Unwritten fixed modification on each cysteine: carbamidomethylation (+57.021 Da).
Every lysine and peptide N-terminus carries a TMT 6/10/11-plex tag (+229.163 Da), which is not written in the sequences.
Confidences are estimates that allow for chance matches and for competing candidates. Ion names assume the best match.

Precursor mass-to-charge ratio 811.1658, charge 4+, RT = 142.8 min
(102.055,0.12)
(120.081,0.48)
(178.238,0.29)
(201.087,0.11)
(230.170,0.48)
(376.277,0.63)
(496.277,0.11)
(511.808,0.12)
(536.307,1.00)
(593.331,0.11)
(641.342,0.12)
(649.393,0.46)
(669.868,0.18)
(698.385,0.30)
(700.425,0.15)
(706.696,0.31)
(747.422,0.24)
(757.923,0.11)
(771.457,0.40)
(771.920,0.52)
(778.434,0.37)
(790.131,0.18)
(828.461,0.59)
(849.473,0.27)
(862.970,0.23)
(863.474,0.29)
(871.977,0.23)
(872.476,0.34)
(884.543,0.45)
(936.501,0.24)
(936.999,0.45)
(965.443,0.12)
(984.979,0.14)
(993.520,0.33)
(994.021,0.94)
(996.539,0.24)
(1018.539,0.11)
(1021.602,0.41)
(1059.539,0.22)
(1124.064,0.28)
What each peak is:
102.055  E immonium
120.081  F immonium
201.087  int. AE
230.170  intact tag
376.277  y1
536.307  y2
649.393  y3
669.868  b11++
698.385  b12++
700.425  b5
771.457  b6
771.920  b13++
778.434  y4
828.461  b14++
849.473  y5
862.970  b15-H2O++
863.474  b15-H2O++ iso1
871.977  b15++
872.476  b15++ iso1
884.543  b7
936.501  b16++
936.999  b16++ iso1
993.520  b17++
996.539  y6
1021.602  b8
Likeliest peptide: ISAAQAIHPGYGFLSENMEFAELCK, probability 99%
Modifications: only the fixed ones
Theoretical neutral mass: 3240.6353 Da
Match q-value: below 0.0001
Source protein: Methylcrotonoyl-CoA carboxylase 1 (MCCC1, A0ABI7YYC7)
Observed mass: 3240.634 Da
Order not shown by the fragments: I1-Q5, P9-Y11, M18-E19

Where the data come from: Species of origin: Felis catus. Recorded for this sample: material: kidney medulla. Protein cleavage by trypsin. Mass spectrometer used: Orbitrap Fusion Lumos.